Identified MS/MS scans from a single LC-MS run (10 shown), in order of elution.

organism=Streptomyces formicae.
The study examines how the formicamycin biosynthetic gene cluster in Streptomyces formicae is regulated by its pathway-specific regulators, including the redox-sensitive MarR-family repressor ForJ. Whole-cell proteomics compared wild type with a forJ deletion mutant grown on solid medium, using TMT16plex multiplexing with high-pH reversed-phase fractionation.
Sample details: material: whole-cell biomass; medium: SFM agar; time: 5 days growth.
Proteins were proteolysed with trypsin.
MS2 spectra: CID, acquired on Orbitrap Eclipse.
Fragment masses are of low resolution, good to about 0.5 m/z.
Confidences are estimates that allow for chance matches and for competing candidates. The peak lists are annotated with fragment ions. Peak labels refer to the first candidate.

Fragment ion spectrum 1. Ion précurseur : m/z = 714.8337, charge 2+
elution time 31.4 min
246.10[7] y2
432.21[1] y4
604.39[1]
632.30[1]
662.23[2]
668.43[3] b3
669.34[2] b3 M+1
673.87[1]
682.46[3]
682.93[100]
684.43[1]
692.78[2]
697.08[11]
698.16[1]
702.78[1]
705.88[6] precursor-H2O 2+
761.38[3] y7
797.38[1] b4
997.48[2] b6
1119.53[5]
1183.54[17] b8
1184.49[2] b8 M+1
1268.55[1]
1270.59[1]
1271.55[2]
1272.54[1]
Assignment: (+304.21)-M(+15.99)TDEAEADAR, 0.90

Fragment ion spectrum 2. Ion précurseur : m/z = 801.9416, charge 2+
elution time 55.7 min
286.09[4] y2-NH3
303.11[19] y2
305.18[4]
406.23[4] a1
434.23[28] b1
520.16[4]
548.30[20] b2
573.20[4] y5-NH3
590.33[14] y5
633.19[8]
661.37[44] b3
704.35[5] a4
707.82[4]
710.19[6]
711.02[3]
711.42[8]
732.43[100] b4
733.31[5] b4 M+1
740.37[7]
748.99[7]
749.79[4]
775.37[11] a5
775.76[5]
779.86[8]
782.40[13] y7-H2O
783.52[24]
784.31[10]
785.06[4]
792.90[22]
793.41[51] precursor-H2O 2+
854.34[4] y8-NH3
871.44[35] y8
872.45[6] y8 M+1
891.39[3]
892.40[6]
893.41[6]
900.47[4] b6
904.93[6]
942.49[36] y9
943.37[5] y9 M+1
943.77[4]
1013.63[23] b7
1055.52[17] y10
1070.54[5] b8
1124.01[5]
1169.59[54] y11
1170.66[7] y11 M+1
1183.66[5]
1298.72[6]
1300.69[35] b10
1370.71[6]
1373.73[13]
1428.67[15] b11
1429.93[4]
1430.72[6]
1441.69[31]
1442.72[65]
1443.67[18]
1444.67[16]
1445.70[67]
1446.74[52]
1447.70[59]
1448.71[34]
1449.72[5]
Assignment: (+304.21)-ENLAAPIGTEQR, 0.99

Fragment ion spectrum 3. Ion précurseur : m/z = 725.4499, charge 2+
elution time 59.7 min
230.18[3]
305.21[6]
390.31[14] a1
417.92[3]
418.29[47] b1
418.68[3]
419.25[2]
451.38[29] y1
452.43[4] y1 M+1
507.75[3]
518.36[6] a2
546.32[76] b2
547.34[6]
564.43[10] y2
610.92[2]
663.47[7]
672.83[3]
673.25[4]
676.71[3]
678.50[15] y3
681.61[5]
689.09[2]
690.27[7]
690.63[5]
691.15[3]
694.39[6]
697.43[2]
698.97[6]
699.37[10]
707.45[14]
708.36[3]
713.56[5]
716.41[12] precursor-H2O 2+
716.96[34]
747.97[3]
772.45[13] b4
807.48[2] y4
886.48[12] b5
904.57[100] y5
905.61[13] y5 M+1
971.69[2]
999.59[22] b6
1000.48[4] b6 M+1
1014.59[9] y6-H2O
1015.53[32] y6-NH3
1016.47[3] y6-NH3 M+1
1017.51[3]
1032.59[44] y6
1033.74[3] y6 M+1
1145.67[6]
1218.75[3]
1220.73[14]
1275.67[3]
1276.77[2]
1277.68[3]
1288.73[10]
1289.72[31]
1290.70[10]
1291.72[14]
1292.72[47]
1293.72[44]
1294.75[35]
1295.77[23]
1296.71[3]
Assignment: (+304.21)-IQPENIK(+304.21), 0.99

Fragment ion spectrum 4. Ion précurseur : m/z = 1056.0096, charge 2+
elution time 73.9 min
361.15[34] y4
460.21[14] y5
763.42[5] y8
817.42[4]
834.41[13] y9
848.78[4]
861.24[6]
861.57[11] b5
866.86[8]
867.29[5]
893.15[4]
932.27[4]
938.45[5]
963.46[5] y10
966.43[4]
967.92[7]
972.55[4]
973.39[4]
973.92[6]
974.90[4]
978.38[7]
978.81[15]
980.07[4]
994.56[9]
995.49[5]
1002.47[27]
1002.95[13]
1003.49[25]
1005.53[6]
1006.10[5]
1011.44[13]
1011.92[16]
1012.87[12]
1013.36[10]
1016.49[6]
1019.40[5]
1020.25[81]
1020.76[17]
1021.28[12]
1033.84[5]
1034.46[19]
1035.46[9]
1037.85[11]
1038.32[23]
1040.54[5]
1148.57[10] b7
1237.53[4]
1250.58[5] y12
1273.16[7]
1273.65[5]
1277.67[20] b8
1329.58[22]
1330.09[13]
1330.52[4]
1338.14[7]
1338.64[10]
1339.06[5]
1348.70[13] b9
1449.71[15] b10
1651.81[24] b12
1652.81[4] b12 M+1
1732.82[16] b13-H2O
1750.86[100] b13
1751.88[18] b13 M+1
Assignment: (+304.21)-AEQDLWTEATDSVPTGS, 0.90

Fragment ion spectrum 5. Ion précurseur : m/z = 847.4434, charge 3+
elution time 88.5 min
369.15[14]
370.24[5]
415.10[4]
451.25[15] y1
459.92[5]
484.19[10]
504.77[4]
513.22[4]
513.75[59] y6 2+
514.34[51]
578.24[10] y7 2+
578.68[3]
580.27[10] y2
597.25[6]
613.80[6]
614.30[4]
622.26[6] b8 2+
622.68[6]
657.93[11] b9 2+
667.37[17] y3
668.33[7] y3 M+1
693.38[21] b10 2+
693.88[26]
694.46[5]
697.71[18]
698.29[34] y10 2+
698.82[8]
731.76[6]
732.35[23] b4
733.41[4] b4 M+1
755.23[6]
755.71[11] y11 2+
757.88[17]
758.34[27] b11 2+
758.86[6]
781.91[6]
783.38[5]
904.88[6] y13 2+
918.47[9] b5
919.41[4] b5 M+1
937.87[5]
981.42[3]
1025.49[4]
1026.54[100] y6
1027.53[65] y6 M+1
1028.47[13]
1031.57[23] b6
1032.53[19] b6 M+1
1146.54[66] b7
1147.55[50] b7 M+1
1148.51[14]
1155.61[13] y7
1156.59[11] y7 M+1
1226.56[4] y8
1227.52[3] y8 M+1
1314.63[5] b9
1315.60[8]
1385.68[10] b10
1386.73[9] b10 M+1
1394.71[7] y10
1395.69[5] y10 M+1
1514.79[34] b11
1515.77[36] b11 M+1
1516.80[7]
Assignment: (+304.21)-EQGLWLDPAAEPDFSEK(+304.21), 0.99

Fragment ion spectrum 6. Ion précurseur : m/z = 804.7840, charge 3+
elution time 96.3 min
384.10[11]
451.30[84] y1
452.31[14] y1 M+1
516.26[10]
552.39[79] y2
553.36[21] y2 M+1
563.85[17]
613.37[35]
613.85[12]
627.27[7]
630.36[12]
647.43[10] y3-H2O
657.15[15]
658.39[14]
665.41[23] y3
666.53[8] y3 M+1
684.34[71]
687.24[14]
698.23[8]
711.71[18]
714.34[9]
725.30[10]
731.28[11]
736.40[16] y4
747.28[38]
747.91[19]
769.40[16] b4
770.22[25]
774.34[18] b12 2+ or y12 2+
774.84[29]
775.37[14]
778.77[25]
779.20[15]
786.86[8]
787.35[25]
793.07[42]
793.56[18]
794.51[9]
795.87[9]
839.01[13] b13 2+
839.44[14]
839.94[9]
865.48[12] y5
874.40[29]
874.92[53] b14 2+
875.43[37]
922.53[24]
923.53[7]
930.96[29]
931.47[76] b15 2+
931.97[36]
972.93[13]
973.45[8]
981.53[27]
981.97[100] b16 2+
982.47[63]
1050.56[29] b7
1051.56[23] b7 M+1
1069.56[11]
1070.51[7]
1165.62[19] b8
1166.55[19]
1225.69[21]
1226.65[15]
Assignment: (+304.21)-VAM(+15.99)FPAIDPADVEALTK(+304.21), 0.90

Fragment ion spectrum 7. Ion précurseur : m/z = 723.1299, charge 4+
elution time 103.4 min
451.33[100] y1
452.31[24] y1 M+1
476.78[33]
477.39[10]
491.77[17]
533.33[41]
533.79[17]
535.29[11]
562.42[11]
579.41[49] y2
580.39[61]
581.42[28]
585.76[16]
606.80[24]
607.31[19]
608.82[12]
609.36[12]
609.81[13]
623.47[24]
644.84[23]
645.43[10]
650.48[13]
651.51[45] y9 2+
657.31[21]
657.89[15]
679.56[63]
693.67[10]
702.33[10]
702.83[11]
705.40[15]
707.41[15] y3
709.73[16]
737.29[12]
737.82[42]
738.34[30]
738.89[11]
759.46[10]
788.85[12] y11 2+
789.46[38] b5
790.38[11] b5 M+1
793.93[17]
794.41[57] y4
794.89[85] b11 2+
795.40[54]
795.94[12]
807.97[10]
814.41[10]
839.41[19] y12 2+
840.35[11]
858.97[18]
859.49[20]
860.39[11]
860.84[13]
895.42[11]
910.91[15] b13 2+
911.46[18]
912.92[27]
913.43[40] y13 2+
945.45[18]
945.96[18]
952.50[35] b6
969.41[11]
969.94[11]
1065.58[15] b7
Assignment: (+304.21)-NLDAAYLFTQFMTSSTSQQK(+304.21), 0.99

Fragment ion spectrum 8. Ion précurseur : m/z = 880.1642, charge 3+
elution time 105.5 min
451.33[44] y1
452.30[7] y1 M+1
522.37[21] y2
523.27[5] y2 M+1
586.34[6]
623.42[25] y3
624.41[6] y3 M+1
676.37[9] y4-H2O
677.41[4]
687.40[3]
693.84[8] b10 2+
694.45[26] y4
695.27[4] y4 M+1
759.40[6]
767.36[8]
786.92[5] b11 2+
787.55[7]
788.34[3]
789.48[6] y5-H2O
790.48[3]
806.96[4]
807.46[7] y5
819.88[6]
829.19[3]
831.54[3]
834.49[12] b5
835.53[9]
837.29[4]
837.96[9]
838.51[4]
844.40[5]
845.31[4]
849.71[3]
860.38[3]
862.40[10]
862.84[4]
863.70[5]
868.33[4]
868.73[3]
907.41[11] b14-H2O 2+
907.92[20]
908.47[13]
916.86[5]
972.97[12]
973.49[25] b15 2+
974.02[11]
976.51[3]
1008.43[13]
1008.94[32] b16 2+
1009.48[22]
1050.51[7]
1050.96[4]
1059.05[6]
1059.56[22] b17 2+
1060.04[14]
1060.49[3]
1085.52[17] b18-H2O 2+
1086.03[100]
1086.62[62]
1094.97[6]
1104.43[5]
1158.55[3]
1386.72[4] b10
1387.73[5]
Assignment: (+304.21)-MGLEVPVENIWTSALATAK(+304.21), 0.90

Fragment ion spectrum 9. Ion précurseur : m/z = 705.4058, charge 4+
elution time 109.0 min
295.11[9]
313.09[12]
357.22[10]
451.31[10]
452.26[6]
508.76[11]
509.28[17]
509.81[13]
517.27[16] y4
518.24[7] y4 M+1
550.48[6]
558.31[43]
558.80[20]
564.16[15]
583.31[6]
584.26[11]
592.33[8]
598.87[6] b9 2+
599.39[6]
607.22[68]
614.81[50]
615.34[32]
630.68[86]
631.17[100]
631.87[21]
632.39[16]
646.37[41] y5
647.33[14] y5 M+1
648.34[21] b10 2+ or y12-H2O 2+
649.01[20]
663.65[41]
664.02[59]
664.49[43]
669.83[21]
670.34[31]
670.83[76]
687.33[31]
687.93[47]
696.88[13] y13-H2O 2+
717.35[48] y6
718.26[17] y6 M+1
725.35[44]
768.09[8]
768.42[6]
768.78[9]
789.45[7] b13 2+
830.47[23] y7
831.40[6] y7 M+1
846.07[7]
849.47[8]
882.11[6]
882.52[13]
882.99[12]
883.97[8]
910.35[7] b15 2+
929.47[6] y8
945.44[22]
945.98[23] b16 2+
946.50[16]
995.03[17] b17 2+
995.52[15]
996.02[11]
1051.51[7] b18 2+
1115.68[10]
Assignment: (+304.21)-VAVLSDIHGVLPALEAVLAEQDVR, 0.90

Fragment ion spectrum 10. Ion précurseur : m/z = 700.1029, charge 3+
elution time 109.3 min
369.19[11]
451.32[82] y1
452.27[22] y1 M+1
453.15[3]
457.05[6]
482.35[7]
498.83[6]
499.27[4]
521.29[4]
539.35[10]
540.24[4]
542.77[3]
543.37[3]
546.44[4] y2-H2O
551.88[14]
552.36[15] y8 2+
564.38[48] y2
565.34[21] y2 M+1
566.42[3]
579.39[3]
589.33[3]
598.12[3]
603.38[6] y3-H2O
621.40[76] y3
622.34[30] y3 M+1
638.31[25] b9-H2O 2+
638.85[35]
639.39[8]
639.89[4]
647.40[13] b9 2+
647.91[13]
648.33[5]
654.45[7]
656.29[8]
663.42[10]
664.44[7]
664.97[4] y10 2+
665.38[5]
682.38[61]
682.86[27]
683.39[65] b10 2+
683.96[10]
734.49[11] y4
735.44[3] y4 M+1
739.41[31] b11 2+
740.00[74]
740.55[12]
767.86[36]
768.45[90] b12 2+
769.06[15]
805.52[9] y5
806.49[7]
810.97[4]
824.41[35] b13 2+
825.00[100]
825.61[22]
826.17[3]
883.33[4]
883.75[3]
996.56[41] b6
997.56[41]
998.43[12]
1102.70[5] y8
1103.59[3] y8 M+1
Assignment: (+304.21)-NFFGLIPTVAIGIK(+304.21), 0.99